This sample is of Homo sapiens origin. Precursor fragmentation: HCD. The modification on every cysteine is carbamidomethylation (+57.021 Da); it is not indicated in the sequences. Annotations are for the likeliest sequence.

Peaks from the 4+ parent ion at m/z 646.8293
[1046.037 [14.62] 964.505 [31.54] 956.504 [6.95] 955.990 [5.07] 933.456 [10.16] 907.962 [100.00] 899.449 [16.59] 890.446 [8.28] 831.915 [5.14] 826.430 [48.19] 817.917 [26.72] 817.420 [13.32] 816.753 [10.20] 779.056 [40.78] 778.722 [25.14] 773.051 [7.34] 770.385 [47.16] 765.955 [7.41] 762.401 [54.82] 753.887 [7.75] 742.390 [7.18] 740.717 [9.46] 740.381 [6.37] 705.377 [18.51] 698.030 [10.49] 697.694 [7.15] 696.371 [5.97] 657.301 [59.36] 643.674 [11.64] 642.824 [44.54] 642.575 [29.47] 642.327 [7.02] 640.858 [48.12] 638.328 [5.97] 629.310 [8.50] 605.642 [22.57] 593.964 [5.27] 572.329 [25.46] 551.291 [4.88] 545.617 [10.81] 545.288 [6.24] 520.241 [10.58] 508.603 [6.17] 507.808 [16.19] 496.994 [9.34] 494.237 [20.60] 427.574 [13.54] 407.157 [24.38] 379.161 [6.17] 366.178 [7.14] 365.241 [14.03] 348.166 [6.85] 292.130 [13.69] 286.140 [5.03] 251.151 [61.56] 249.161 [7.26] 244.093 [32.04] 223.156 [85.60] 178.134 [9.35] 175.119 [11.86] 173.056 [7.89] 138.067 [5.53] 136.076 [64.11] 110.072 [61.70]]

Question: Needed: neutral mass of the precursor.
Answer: 2583.288 Da, found by subtracting 1.00728 from the m/z and multiplying the difference by 4.

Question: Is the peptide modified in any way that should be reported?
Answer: Modifications to report: none.

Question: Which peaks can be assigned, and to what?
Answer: y6++ at 365.241 | y9++ at 507.808 | y10++ at 572.329 | y11++ at 640.858 | y11+++ at 427.574 | y12++ at 705.377 | y13++ at 762.401 | y13+++ at 508.603 | y14++ at 826.430 | y14+++ at 551.291 | y15++ at 907.962 | y15+++ at 605.642 | y16++ at 964.505 | y17++ at 1046.037 | y17+++ at 697.694 | y19+++ at 740.381 | y20+++ at 778.722 | b2 at 251.151 | b3 at 366.178 | b5 at 494.237 | b6 at 657.301 | b7 at 770.385 | b8 at 933.456 | y12-H2O++ at 696.371 | y13-NH3++ at 753.887 | y14-H2O++ at 817.420 | y14-NH3++ at 817.917 | y15-NH3++ at 899.449 | y16-NH3++ at 955.990 | b3-H2O at 348.166 | a2 at 223.156 | a6 at 629.310 | a7 at 742.390 | precursor-H2O++++ at 642.327 | precursor-NH3++++ at 642.575 | int. DG at 173.056 | int. NE at 244.093 | int. IDG at 286.140 | int. YQ at 292.130 | int. DGAY at 407.157 | Imm-H at 110.072 | Imm-Y at 136.076 | precursor-NH3++++ isotope at 642.824 | y17+++ isotope at 698.030 | y19+++ isotope at 740.717 | y20+++ isotope at 779.056

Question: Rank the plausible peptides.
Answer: HIDGAYIYQNEHEVGEAIREKI
How sure: almost certain, 99%
Other possibilities: none close

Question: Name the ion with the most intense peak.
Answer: Assignment for m/z 907.962: y15++, i.e. the last 15 residues (YQNEHEVGEAIREKI), charge 2+.

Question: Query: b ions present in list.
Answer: b2, b3, b5, b6, b7 and b8.

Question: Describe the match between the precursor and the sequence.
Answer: Calculation gives m/z 646.8252, hence an error of +6.3 ppm.